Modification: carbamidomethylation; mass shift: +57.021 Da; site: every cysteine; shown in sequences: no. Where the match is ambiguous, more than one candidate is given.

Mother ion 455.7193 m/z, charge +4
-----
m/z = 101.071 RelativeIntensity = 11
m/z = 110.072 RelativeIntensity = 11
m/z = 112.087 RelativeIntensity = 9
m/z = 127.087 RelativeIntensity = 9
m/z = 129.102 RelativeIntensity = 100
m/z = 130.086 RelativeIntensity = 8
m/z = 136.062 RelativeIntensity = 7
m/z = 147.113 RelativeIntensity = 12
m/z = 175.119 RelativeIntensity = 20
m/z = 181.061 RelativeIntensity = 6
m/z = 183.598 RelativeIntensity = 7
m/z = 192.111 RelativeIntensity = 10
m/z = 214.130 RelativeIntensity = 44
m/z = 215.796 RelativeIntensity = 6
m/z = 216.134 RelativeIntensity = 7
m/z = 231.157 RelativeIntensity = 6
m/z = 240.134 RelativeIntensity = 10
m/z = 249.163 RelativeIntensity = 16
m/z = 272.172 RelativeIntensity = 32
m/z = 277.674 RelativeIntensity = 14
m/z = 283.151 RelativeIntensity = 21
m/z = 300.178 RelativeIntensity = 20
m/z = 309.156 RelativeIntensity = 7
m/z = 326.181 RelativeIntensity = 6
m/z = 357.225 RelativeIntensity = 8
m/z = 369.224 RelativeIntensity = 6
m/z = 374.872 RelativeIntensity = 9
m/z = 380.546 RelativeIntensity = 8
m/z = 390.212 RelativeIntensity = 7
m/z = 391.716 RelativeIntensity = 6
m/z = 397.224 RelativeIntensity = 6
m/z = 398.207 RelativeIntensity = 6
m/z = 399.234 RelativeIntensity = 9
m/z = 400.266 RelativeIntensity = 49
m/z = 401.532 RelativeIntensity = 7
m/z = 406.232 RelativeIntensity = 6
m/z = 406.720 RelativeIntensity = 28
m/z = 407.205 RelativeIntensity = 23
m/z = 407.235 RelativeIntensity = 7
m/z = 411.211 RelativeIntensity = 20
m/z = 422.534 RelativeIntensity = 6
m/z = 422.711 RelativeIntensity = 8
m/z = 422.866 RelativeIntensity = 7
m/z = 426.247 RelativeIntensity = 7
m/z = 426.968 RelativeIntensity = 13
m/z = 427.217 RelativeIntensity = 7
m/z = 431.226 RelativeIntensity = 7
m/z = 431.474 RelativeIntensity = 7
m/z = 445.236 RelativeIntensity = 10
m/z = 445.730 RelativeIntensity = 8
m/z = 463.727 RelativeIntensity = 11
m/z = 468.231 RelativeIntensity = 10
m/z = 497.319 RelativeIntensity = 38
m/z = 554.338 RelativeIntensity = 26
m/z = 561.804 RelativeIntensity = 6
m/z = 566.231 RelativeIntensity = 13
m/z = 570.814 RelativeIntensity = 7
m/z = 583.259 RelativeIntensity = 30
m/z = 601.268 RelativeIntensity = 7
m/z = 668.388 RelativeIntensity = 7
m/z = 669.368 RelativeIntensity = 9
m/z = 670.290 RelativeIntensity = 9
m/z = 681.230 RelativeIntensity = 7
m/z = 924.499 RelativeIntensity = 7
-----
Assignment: RGS[Phospho]QGDSKQQNGPPRK [very high]
Mods: phosphorylation on S3 | Chemical formula: C69H119N28O28P | Error: -0.3 ppm | Intensity explained: 57% | Cleavages seen: 8 of 15 | Source protein: PDZ and LIM domain protein 5 (PDLIM5, Q96HC4) | Taxon: Homo sapiens | Observed mass: 1818.848 Da | Order taken from the database: R1-G2, S3-D6, S7-K8, P14-R15
Peak annotations:
-----
m/z = 101.071 RelativeIntensity = 11 ann = Q immonium
m/z = 110.072 RelativeIntensity = 11 ann = unassigned
m/z = 112.087 RelativeIntensity = 9 ann = R-NH3 immonium
m/z = 127.087 RelativeIntensity = 9 ann = unassigned
m/z = 129.102 RelativeIntensity = 100 ann = y1-H2O
m/z = 130.086 RelativeIntensity = 8 ann = y1-NH3
m/z = 136.062 RelativeIntensity = 7 ann = unassigned
m/z = 147.113 RelativeIntensity = 12 ann = y1
m/z = 175.119 RelativeIntensity = 20 ann = unassigned
m/z = 181.061 RelativeIntensity = 6 ann = unassigned
m/z = 183.598 RelativeIntensity = 7 ann = unassigned
m/z = 192.111 RelativeIntensity = 10 ann = unassigned
m/z = 214.130 RelativeIntensity = 44 ann = b2
m/z = 215.796 RelativeIntensity = 6 ann = unassigned
m/z = 216.134 RelativeIntensity = 7 ann = SK internal
m/z = 231.157 RelativeIntensity = 6 ann = unassigned
m/z = 240.134 RelativeIntensity = 10 ann = unassigned
m/z = 249.163 RelativeIntensity = 16 ann = y4++
m/z = 272.172 RelativeIntensity = 32 ann = unassigned
m/z = 277.674 RelativeIntensity = 14 ann = y5++
m/z = 283.151 RelativeIntensity = 21 ann = b3-H3PO4
m/z = 300.178 RelativeIntensity = 20 ann = unassigned
m/z = 309.156 RelativeIntensity = 7 ann = unassigned
m/z = 326.181 RelativeIntensity = 6 ann = y6-NH3++
m/z = 357.225 RelativeIntensity = 8 ann = unassigned
m/z = 369.224 RelativeIntensity = 6 ann = unassigned
m/z = 374.872 RelativeIntensity = 9 ann = unassigned
m/z = 380.546 RelativeIntensity = 8 ann = y10+++
m/z = 390.212 RelativeIntensity = 7 ann = y7-NH3++
m/z = 391.716 RelativeIntensity = 6 ann = unassigned
m/z = 397.224 RelativeIntensity = 6 ann = unassigned
m/z = 398.207 RelativeIntensity = 6 ann = unassigned
m/z = 399.234 RelativeIntensity = 9 ann = unassigned
m/z = 400.266 RelativeIntensity = 49 ann = y3
m/z = 401.532 RelativeIntensity = 7 ann = unassigned
m/z = 406.232 RelativeIntensity = 6 ann = unassigned
m/z = 406.720 RelativeIntensity = 28 ann = unassigned
m/z = 407.205 RelativeIntensity = 23 ann = unassigned
m/z = 407.235 RelativeIntensity = 7 ann = unassigned
m/z = 411.211 RelativeIntensity = 20 ann = b4-H3PO4
m/z = 422.534 RelativeIntensity = 6 ann = unassigned
m/z = 422.711 RelativeIntensity = 8 ann = unassigned
m/z = 422.866 RelativeIntensity = 7 ann = unassigned
m/z = 426.247 RelativeIntensity = 7 ann = unassigned
m/z = 426.968 RelativeIntensity = 13 ann = unassigned
m/z = 427.217 RelativeIntensity = 7 ann = unassigned
m/z = 431.226 RelativeIntensity = 7 ann = precursor-H3PO4++++
m/z = 431.474 RelativeIntensity = 7 ann = precursor-H3PO4++++ 13C
m/z = 445.236 RelativeIntensity = 10 ann = unassigned
m/z = 445.730 RelativeIntensity = 8 ann = unassigned
m/z = 463.727 RelativeIntensity = 11 ann = b9-H3PO4++
m/z = 468.231 RelativeIntensity = 10 ann = b5-H3PO4
m/z = 497.319 RelativeIntensity = 38 ann = y4
m/z = 554.338 RelativeIntensity = 26 ann = y5
m/z = 561.804 RelativeIntensity = 6 ann = y10-NH3++
m/z = 566.231 RelativeIntensity = 13 ann = unassigned
m/z = 570.814 RelativeIntensity = 7 ann = unassigned
m/z = 583.259 RelativeIntensity = 30 ann = b6-H3PO4
m/z = 601.268 RelativeIntensity = 7 ann = unassigned
m/z = 668.388 RelativeIntensity = 7 ann = y6
m/z = 669.368 RelativeIntensity = 9 ann = unassigned
m/z = 670.290 RelativeIntensity = 9 ann = b7-H3PO4
m/z = 681.230 RelativeIntensity = 7 ann = b6
m/z = 924.499 RelativeIntensity = 7 ann = y8
-----

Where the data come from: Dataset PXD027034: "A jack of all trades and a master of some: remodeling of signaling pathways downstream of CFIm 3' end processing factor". Origin (species): Homo sapiens. Sample details: material: cultured cells (cell line). What were the spectra measured on? Q Exactive HF.